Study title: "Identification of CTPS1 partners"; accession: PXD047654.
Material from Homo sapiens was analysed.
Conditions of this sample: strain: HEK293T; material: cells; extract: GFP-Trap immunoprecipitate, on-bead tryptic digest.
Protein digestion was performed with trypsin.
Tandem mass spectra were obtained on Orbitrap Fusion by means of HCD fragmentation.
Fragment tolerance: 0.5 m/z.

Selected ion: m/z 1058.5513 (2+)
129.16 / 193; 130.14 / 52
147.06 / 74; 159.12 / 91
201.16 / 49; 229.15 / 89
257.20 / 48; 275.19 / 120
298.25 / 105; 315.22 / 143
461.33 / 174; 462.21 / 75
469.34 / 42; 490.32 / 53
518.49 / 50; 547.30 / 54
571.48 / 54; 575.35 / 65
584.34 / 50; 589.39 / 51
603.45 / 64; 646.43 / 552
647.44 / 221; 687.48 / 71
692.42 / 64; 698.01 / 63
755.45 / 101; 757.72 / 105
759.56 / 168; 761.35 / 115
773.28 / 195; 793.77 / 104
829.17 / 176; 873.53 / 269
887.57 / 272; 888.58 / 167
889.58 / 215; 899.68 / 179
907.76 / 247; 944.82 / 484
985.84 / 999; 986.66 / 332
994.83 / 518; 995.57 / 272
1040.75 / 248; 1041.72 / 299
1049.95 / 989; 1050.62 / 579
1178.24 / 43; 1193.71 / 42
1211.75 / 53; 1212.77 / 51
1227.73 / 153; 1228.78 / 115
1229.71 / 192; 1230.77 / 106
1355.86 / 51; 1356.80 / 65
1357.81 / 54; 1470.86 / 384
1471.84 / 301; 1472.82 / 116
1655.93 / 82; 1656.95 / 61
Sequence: VEFNIRKPNEGADGQWKK
Confidence: very high, 99%
Monoisotopic mass: 2115.0861 Da
Backbone bonds with an ion: 12 of 17
Protein: SERPINE1 mRNA-binding protein 1 (SERBP1, Q8NC51)
Observed mass: 2115.088 Da
Order taken from the database: V1-E2, F3-N4, P8-E10, G11-A12
Peak annotations: y1-H2O at 129.16, imm(W) at 159.12, a2 at 201.16, b2 at 229.15, y2-H2O at 257.20, y2 at 275.19, y3 at 461.33, y3 13C at 462.21, b4 at 490.32, y4-H2O at 571.48, a5 at 575.35, y4 at 589.39, b5 at 603.45, y5 at 646.43, y5 13C at 647.44, y13²⁺ at 757.72, b6 at 759.56, y6 at 761.35, b7 at 887.57, b7 13C at 888.58, y8 at 889.58, y16²⁺ at 944.82, b17²⁺ at 985.84, p-H2O²⁺ at 1049.95, y11-H2O at 1211.75, b10 at 1227.73, b10 13C at 1228.78, y11 at 1229.71, y11 13C at 1230.77, b12 at 1355.86, b13 at 1470.86, b13 13C at 1471.84, b15 at 1655.93, b15 13C at 1656.95